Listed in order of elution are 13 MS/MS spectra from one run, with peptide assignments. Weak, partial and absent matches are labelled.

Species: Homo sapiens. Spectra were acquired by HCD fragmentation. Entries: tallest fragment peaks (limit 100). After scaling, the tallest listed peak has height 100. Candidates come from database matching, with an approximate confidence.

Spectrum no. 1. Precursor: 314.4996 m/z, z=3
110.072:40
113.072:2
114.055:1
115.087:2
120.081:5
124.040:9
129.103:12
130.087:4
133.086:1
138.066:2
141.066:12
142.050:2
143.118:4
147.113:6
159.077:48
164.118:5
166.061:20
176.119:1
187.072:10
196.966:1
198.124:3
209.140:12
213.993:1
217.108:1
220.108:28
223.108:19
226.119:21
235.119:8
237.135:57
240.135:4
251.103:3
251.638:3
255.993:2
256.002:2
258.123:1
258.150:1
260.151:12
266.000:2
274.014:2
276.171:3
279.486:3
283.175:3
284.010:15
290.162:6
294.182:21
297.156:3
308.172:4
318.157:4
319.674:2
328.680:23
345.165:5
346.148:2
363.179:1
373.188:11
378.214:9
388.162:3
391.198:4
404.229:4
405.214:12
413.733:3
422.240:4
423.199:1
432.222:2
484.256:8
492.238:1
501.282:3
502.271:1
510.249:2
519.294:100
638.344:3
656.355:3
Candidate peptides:
1. DAVHPQFK (prob. 99%)
Chemical formula: C43H64N12O12 | Theoretical neutral mass: 940.4767 Da | Error: +0.3 ppm
Fragment assignments: 110.072 (H immonium), 120.081 (F immonium), 129.103 (y1-H2O), 130.087 (y1-NH3), 147.113 (y1), 159.077 (a2), 187.072 (b2), 198.124 (int. PQ-CO), 209.140 (int. VH-CO), 226.119 (int. PQ), 235.119 (int. HP), 237.135 (int. VH), 251.638 (y4-NH3++), 260.151 (y4++), 276.171 (y2-H2O), 294.182 (y2), 308.172 (int. AVH), 328.680 (y5++), 363.179 (int. HPQ), 373.188 (int. PQF), 378.214 (y6++), 404.229 (y3-H2O), 405.214 (y3-NH3), 413.733 (y7++), 422.240 (y3), 423.199 (b4), 501.282 (y4-H2O), 502.271 (y4-NH3), 510.249 (int. HPQF), 519.294 (y4), 656.355 (y5)

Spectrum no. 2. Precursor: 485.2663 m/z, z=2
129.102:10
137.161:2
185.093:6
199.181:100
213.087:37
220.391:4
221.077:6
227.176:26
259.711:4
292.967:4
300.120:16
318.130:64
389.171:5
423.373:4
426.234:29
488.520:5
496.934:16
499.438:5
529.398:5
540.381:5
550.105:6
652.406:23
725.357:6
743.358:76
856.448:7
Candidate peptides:
1. LIKEPAPDS (prob. 99%)
Chemical formula: C43H72N10O15 | Theoretical neutral mass: 968.5179 Da | Error: +0.2 ppm
Fragment assignments: 185.093 (int. PD-CO), 199.181 (a2), 213.087 (int. PD), 221.077 (y2), 227.176 (b2), 300.120 (y3-H2O), 318.130 (y3), 389.171 (y4), 426.234 (int. KEPA), 652.406 (b6), 743.358 (y7), 856.448 (y8)

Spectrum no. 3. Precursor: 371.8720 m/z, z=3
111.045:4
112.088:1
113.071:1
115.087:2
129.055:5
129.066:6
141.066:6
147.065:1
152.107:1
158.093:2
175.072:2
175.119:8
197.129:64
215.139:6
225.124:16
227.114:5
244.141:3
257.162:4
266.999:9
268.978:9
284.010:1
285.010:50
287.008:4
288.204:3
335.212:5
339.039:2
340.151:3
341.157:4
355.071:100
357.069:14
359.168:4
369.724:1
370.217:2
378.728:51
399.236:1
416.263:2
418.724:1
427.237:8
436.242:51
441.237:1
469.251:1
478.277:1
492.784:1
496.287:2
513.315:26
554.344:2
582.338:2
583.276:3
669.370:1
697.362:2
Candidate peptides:
1. ELDSRPQLR (prob. 99%)
Chemical formula: C46H80N16O16 | Theoretical neutral mass: 1112.5938 Da | Error: +0.3 ppm
Fragment assignments: 112.088 (R-NH3 immonium), 158.093 (y1-NH3), 175.119 (y1), 215.139 (a2), 225.124 (b2-H2O), 257.162 (y4++), 288.204 (y2), 335.212 (y5++), 340.151 (b3-H2O), 341.157 (int. DSR-H2O), 359.168 (int. DSR), 369.724 (y6-H2O++), 370.217 (y6-NH3++), 378.728 (y6++), 399.236 (y3-NH3), 416.263 (y3), 427.237 (y7-H2O++), 436.242 (y7++), 469.251 (int. SRPQ), 492.784 (y8++), 496.287 (y4-NH3), 513.315 (y4)

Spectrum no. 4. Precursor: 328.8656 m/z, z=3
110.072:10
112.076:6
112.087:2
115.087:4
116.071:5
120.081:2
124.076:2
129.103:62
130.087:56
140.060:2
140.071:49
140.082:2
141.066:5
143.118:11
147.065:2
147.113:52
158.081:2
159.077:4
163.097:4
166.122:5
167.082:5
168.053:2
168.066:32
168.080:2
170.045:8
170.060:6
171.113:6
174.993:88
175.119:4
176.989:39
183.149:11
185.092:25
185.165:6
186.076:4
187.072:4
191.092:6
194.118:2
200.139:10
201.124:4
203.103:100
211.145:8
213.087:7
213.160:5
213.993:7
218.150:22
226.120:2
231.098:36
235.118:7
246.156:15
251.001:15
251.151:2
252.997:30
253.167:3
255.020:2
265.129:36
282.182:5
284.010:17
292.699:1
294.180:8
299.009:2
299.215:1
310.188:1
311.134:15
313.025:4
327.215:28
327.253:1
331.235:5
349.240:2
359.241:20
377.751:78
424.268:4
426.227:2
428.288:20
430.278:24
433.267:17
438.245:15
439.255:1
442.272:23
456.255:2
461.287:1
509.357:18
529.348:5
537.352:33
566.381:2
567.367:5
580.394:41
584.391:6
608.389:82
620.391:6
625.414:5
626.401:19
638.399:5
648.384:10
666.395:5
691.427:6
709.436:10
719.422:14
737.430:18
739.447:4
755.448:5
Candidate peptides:
1. TEGLRPLAK (prob. 99%)
Chemical formula: C43H77N13O13 | Theoretical neutral mass: 983.5764 Da | Error: -1.4 ppm
Fragment assignments: 112.087 (R-NH3 immonium), 129.103 (y1-H2O), 130.087 (y1-NH3), 147.113 (y1), 166.122 (y3++), 200.139 (y2-H2O), 201.124 (y2-NH3), 203.103 (a2), 213.087 (b2-H2O), 218.150 (y2), 231.098 (b2), 282.182 (int. PLA), 292.699 (y5++), 327.215 (int. GLR), 331.235 (y3), 349.240 (y6++), 377.751 (y7++), 424.268 (int. GLRP), 428.288 (y4), 433.267 (y8-H2O++), 442.272 (y8++), 456.255 (int. EGLR), 567.367 (y5-NH3), 584.391 (y5)

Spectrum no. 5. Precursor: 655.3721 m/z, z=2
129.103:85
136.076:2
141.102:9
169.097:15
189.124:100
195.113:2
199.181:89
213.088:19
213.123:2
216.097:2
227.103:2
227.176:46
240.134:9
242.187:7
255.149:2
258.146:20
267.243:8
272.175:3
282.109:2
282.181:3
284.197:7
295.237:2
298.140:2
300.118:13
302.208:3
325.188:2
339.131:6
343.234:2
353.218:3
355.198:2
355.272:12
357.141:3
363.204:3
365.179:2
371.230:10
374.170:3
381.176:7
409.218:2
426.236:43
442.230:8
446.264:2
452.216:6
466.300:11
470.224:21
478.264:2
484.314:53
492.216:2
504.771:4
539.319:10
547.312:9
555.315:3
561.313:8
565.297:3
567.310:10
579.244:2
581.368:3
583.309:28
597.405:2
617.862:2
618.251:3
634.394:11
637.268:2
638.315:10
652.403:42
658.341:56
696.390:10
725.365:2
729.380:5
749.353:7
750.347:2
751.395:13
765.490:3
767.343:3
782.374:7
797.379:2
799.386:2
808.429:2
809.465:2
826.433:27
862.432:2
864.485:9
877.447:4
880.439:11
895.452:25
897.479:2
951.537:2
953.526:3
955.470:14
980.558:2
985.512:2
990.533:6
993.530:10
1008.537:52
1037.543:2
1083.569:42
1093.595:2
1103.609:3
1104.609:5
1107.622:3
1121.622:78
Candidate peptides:
1. LIKEPAPDSGLLG (prob. 99%)
Chemical formula: C59H100N14O19 | Theoretical neutral mass: 1308.7289 Da | Error: +0.6 ppm
Fragment assignments: 141.102 (int. PA-CO), 169.097 (int. PA), 189.124 (y2), 199.181 (a2), 213.088 (int. PD), 227.103 (int. EP), 227.176 (b2), 240.134 (int. KE-H2O), 242.187 (int. IK), 258.146 (int. KE), 282.109 (int. PDS-H2O), 284.197 (y3-H2O), 298.140 (int. EPA), 300.118 (int. PDS), 302.208 (y3), 353.218 (int. IKE-H2O), 355.198 (int. KEP), 355.272 (b3), 357.141 (int. PDSG), 371.230 (int. IKE), 381.176 (int. PAPD), 426.236 (int. KEPA), 446.264 (y5), 466.300 (b4-H2O), 470.224 (int. PDSGL), 484.314 (b4), 504.771 (b10++), 561.313 (b11++), 581.368 (b5), 583.309 (int. PDSGLL), 617.862 (b12++), 634.394 (b6-H2O), 652.403 (b6), 658.341 (y7), 729.380 (y8), 808.429 (y9-H2O), 826.433 (y9), 864.485 (b8), 955.470 (y10), 990.533 (b10-H2O), 1008.537 (b10), 1083.569 (y11), 1103.609 (b11-H2O), 1121.622 (b11)

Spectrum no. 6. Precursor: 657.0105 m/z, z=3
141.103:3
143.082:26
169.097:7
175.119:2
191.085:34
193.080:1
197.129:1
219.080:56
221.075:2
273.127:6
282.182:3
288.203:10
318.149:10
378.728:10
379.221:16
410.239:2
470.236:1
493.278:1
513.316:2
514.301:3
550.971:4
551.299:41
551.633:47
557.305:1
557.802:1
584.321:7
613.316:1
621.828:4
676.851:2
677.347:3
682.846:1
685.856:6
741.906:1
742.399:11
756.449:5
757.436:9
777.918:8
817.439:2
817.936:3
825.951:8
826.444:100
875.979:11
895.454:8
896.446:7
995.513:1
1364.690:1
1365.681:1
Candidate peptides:
1. SMVPALQQELDSRPQ[Deamidated]LR (prob. 80%)
2. SMVPALQQ[Deamidated]ELDSRPQLR (prob. 15%)
Fragment assignments (best match): 141.103 (int. PA-CO), 169.097 (int. PA), 175.119 (y1), 191.085 (a2), 197.129 (int. VP), 219.080 (b2), 282.182 (int. PAL), 288.203 (y2), 318.149 (b3), 379.221 (y6++), 410.239 (int. PALQ), 470.236 (int. SRPQ[Deamidated]), 493.278 (y8++), 514.301 (y4), 551.299 (y14+++), 551.633 (y14+++ M+1), 557.802 (y9++), 584.321 (y15+++), 613.316 (y10-NH3++), 621.828 (y10++), 676.851 (y11-H2O++), 677.347 (y11-NH3++), 685.856 (y11++), 742.399 (y12++), 757.436 (y6), 777.918 (y13++), 817.439 (y14-H2O++), 817.936 (y14-NH3++), 826.444 (y14++), 875.979 (y15++)

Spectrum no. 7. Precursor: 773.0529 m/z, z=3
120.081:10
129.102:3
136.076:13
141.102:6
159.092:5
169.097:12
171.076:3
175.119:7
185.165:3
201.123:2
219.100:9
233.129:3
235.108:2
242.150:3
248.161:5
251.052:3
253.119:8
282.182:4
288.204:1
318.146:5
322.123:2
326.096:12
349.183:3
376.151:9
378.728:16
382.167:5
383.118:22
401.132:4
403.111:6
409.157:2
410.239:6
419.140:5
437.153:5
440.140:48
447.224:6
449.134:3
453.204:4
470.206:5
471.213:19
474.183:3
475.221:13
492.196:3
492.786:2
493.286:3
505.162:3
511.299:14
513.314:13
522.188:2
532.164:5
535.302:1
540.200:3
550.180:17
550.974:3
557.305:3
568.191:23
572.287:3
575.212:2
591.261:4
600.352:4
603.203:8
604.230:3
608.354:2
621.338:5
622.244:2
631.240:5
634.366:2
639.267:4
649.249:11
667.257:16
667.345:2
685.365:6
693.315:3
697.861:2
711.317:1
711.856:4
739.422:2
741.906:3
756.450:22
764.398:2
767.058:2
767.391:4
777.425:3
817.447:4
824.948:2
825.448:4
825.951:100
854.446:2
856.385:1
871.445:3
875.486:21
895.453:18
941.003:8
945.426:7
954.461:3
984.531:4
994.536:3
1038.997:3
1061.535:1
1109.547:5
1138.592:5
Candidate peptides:
1. [Acetyl]-C[Carbamidomethyl]FSMVPALQQELDSRPQLR (prob. 99%)
Chemical formula: C99H161N29O31S2 | Theoretical neutral mass: 2316.1355 Da | Error: +0.6 ppm
Fragment assignments: 120.081 (F immonium), 141.102 (int. PA-CO), 169.097 (int. PA), 175.119 (y1), 235.108 (int. FS), 242.150 (int. LQ), 282.182 (int. PAL), 288.204 (y2), 318.146 (int. SMV), 322.123 (a2), 378.728 (y6++), 409.157 (a3), 410.239 (int. PALQ), 419.140 (b3-H2O), 437.153 (b3), 492.786 (y8++), 513.314 (y4), 540.200 (a4), 550.180 (b4-H2O), 557.305 (y9++), 568.191 (b4), 621.338 (y10++), 639.267 (a5), 649.249 (b5-H2O), 667.257 (b5), 667.345 (int. PALQQE), 685.365 (y11++), 739.422 (y6-NH3), 741.906 (y12++), 756.450 (y6), 767.058 (prec-H2O+++), 767.391 (prec-H2O+++ M+1), 777.425 (y13++), 825.951 (y14++), 854.446 (y7-NH3), 875.486 (y15++), 941.003 (y16++), 984.531 (y17++)

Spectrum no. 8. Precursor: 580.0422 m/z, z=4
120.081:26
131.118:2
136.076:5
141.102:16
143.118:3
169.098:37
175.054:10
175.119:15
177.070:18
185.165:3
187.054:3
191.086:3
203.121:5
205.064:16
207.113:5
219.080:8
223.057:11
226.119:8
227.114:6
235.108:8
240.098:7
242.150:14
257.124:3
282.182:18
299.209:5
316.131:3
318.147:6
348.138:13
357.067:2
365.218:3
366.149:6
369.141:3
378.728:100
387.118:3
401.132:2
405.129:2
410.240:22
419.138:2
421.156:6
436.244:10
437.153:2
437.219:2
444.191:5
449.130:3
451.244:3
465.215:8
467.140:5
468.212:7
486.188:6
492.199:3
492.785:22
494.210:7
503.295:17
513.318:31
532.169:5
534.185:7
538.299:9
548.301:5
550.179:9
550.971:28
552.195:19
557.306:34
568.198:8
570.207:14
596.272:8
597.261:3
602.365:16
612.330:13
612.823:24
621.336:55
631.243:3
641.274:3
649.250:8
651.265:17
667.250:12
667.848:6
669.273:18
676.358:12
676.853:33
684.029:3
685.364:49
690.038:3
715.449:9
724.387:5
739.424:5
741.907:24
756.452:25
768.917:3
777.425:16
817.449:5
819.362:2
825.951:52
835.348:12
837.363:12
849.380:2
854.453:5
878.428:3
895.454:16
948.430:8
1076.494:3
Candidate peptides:
1. [Acetyl]-C[Carbamidomethyl]FSMVPALQQELDSRPQLR (prob. 99%)
Chemical formula: C99H161N29O31S2 | Theoretical neutral mass: 2316.1355 Da | Error: +1.8 ppm
Fragment assignments: 120.081 (F immonium), 141.102 (int. PA-CO), 169.098 (int. PA), 175.054 (a1), 175.119 (y1), 191.086 (int. SM-CO), 207.113 (int. FS-CO), 219.080 (int. SM), 226.119 (int. PQ), 235.108 (int. FS), 242.150 (int. LQ), 257.124 (int. QQ), 282.182 (int. PAL), 318.147 (int. SMV), 348.138 (int. FSM-H2O), 366.149 (int. FSM), 378.728 (y6++), 410.240 (int. PALQ), 419.138 (b3-H2O), 436.244 (y7++), 437.153 (b3), 465.215 (int. FSMV), 492.785 (y8++), 513.318 (y4), 538.299 (int. PALQQ), 548.301 (y9-H2O++), 550.179 (b4-H2O), 550.971 (y14+++), 557.306 (y9++), 612.330 (y10-H2O++), 612.823 (y10-NH3++), 621.336 (y10++), 649.250 (b5-H2O), 676.358 (y11-H2O++), 676.853 (y11-NH3++), 685.364 (y11++), 739.424 (y6-NH3), 741.907 (y12++), 756.452 (y6), 768.917 (y13-NH3++), 777.425 (y13++), 825.951 (y14++), 835.348 (b7), 854.453 (y7-NH3), 948.430 (b8), 1076.494 (b9)

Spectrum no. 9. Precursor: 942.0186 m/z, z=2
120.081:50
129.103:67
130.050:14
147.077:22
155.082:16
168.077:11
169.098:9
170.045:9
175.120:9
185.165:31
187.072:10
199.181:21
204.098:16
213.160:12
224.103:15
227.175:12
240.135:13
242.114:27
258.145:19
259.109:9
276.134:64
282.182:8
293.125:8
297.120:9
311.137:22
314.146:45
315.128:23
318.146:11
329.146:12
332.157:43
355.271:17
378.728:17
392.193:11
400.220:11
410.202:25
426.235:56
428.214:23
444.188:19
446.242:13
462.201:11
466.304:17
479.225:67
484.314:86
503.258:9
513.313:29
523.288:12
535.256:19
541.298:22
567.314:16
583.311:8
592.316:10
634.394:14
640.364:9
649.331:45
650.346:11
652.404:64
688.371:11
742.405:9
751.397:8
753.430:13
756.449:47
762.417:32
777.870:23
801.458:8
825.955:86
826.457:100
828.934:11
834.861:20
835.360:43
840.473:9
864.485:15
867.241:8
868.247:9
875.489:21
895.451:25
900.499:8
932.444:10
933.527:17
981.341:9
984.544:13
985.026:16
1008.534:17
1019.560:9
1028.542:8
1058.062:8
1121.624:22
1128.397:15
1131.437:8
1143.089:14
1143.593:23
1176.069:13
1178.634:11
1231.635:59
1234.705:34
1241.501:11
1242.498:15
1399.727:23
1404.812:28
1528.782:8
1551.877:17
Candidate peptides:
1. LIKEPAPDSGLLGLFQGQ (prob. 99%)
Chemical formula: C86H139N21O26 | Theoretical neutral mass: 1882.0200 Da | Error: +1.4 ppm
Fragment assignments: 120.081 (F immonium), 130.050 (y1-NH3), 147.077 (y1), 187.072 (y2-NH3), 199.181 (a2), 204.098 (y2), 227.175 (b2), 240.135 (int. SGL-H2O), 258.145 (int. SGL), 314.146 (y3-H2O), 315.128 (y3-NH3), 332.157 (y3), 355.271 (b3), 426.235 (int. KEPA), 446.242 (int. GLFQ), 462.201 (y4-NH3), 466.304 (b4-H2O), 479.225 (y4), 484.314 (b4), 583.311 (int. PDSGLL), 592.316 (y5), 634.394 (b6-H2O), 649.331 (y6), 652.404 (b6), 762.417 (y7), 828.934 (y16++), 840.473 (b16++), 864.485 (b8), 1008.534 (b10), 1019.560 (y10), 1121.624 (b11), 1231.635 (y12), 1234.705 (b12), 1399.727 (y14), 1404.812 (b14), 1551.877 (b15)

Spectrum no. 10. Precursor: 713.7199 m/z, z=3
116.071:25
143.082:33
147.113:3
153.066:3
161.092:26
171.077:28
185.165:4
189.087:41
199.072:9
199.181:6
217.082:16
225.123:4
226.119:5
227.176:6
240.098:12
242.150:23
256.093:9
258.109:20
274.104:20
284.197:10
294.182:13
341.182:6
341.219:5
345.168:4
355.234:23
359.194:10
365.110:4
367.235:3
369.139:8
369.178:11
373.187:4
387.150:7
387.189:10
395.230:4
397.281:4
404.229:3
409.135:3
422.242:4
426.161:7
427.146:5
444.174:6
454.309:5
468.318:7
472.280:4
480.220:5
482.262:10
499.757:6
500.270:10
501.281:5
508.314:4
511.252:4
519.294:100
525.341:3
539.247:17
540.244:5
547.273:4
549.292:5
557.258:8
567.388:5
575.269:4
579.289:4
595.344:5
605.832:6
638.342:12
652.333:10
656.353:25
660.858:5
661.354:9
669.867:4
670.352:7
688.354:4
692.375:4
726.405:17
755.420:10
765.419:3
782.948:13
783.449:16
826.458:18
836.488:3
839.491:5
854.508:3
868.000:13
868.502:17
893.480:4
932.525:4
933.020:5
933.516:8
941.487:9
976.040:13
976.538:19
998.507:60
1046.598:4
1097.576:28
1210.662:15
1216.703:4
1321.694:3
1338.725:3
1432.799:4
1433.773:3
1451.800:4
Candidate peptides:
1. STSEGLILQLVGDAVHPQFK (prob. 99%)
Chemical formula: C96H155N25O30 | Theoretical neutral mass: 2138.1372 Da | Error: +0.3 ppm
Fragment assignments: 147.113 (y1), 161.092 (a2), 171.077 (b2-H2O), 189.087 (b2), 199.072 (int. SE-H2O), 199.181 (int. LI-CO), 217.082 (int. SE), 226.119 (int. PQ), 227.176 (int. LI), 242.150 (int. LQ), 256.093 (int. SEG-H2O), 258.109 (b3-H2O), 274.104 (int. SEG), 284.197 (int. GLI), 294.182 (y2), 341.219 (int. QLV), 355.234 (int. ILQ), 373.187 (int. PQF), 387.150 (b4-H2O), 387.189 (int. SEGL), 397.281 (int. GLIL), 404.229 (y3-H2O), 422.242 (y3), 444.174 (b5-H2O), 468.318 (int. LILQ), 499.757 (y9++), 501.281 (y4-H2O), 519.294 (y4), 547.273 (a6), 549.292 (y10++), 557.258 (b6-H2O), 575.269 (b6), 605.832 (y11++), 656.353 (y5), 660.858 (y12-H2O++), 661.354 (y12-NH3++), 669.867 (y12++), 688.354 (b7), 726.405 (y13++), 755.420 (y6), 782.948 (y14++), 783.449 (y14++ M+1), 826.458 (y7), 839.491 (y15++), 868.000 (y16++), 868.502 (y16++ M+1), 932.525 (y17++), 933.020 (y17++ M+1), 933.516 (y17++ M+2), 941.487 (y8), 976.040 (y18++), 976.538 (y18++ M+1), 998.507 (y9), 1097.576 (y10), 1210.662 (y11), 1321.694 (y12-NH3), 1338.725 (y12), 1451.800 (y13)

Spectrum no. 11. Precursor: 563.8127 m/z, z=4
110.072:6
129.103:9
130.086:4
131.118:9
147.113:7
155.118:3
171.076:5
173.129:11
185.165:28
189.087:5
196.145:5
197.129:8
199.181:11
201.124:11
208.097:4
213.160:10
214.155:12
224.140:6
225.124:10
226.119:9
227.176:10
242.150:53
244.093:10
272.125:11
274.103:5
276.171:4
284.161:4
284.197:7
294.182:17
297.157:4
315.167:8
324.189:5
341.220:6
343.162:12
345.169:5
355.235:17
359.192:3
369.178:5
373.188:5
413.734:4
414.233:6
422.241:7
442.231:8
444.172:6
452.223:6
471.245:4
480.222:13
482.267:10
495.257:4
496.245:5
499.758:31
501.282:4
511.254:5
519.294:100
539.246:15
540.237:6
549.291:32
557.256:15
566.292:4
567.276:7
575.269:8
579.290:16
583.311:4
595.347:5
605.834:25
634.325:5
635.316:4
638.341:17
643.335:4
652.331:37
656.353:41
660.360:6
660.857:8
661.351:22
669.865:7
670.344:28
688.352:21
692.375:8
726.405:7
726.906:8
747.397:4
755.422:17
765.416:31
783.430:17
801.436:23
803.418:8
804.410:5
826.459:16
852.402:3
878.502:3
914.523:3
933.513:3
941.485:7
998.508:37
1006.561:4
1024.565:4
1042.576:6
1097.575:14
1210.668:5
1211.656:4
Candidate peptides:
1. LSTSEGLILQLVGDAVHPQFK (prob. 99%)
Chemical formula: C102H166N26O31 | Theoretical neutral mass: 2251.2212 Da | Error: +0.2 ppm
Fragment assignments: 110.072 (H immonium), 129.103 (y1-H2O), 130.086 (y1-NH3), 147.113 (y1), 171.076 (int. ST-H2O), 173.129 (a2), 185.165 (int. LV-CO), 189.087 (int. ST), 199.181 (int. LI-CO), 201.124 (b2), 213.160 (int. LV), 214.155 (int. LQ-CO), 226.119 (int. PQ), 227.176 (int. LI), 242.150 (int. LQ), 244.093 (int. GDA), 272.125 (int. VGD), 274.103 (int. SEG), 276.171 (y2-H2O), 284.161 (b3-H2O), 284.197 (int. GLI), 294.182 (y2), 341.220 (int. QLV), 343.162 (int. VGDA), 355.235 (int. ILQ), 373.188 (int. PQF), 413.734 (y7++), 422.241 (y3), 471.245 (y8++), 499.758 (y9++), 501.282 (y4-H2O), 519.294 (y4), 549.291 (y10++), 557.256 (b6-H2O), 575.269 (b6), 605.834 (y11++), 656.353 (y5), 660.360 (a7), 660.857 (y12-H2O++), 661.351 (y12-NH3++), 669.865 (y12++), 670.344 (b7-H2O), 688.352 (b7), 726.405 (y13++), 726.906 (y13++ M+1), 755.422 (y6), 783.430 (b8-H2O), 801.436 (b8), 826.459 (y7), 914.523 (b9), 941.485 (y8), 998.508 (y9), 1024.565 (b10-H2O), 1042.576 (b10), 1097.575 (y10), 1210.668 (y11)

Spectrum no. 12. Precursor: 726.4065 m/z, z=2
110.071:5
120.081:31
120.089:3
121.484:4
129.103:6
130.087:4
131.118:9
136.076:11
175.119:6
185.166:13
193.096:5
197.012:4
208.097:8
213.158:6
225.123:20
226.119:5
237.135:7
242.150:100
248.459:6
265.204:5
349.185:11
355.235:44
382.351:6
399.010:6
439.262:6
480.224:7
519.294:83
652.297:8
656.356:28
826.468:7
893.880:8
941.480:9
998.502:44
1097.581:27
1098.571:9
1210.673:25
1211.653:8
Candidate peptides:
1. LQLVGDAVHPQFK (prob. 99%)
Chemical formula: C67H106N18O18 | Theoretical neutral mass: 1450.7932 Da | Error: +3.6 ppm
Fragment assignments: 110.071 (H immonium), 120.081 (F immonium), 129.103 (y1-H2O), 130.087 (y1-NH3), 185.166 (int. LV-CO), 213.158 (int. LV), 225.123 (b2-NH3), 226.119 (int. PQ), 237.135 (int. VH), 242.150 (b2), 355.235 (b3), 519.294 (y4), 656.356 (y5), 826.468 (y7), 941.480 (y8), 998.502 (y9), 1097.581 (y10), 1210.673 (y11)

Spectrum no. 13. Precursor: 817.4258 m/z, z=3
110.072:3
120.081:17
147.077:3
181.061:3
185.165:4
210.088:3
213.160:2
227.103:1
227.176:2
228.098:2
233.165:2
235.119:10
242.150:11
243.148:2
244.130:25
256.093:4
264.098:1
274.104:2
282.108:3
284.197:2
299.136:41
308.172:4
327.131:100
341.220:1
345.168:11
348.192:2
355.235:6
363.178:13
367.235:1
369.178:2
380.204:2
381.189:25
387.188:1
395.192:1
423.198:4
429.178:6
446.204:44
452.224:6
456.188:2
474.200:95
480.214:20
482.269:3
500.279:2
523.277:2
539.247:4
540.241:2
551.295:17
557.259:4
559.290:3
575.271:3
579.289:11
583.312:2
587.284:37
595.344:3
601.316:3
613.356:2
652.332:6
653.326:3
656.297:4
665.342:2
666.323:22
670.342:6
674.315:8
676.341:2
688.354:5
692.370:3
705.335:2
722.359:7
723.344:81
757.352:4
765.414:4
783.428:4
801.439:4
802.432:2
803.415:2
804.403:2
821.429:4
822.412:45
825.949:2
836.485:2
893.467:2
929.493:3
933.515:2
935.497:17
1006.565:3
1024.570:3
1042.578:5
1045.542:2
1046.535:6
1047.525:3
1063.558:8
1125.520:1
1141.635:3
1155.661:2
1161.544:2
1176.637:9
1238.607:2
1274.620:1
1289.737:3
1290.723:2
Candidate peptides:
1. [Gln->pyro-Glu]-QSGAFLSTSEGLILQLVGDAVHPQ (prob. 99%)
Chemical formula: C109H172N28O36 | Theoretical neutral mass: 2449.2489 Da | Error: +2.7 ppm
Fragment assignments: 110.072 (H immonium), 120.081 (F immonium), 147.077 (y1), 181.061 (b2-H2O), 185.165 (int. LV-CO), 213.160 (int. LV), 227.103 (y2-NH3), 227.176 (int. LI), 228.098 (a3), 235.119 (int. HP), 242.150 (int. LQ), 244.130 (y2), 256.093 (b3), 274.104 (int. SEG), 284.197 (int. GLI), 299.136 (a4), 308.172 (int. AVH), 327.131 (b4), 341.220 (int. QLV), 348.192 (int. FLS), 355.235 (int. ILQ), 363.178 (y3-H2O), 381.189 (y3), 387.188 (int. SEGL), 423.198 (int. DAVH), 446.204 (a5), 456.188 (b5-H2O), 474.200 (b5), 523.277 (y10-H2O++), 551.295 (y5), 559.290 (a6), 587.284 (b6), 666.323 (y6), 674.315 (b7), 705.335 (y7-H2O), 723.344 (y7), 757.352 (b8-H2O), 804.403 (y8-H2O), 822.412 (y8), 935.497 (y9), 1045.542 (y10-H2O), 1046.535 (y10-NH3), 1063.558 (y10), 1161.544 (b12), 1176.637 (y11), 1274.620 (b13)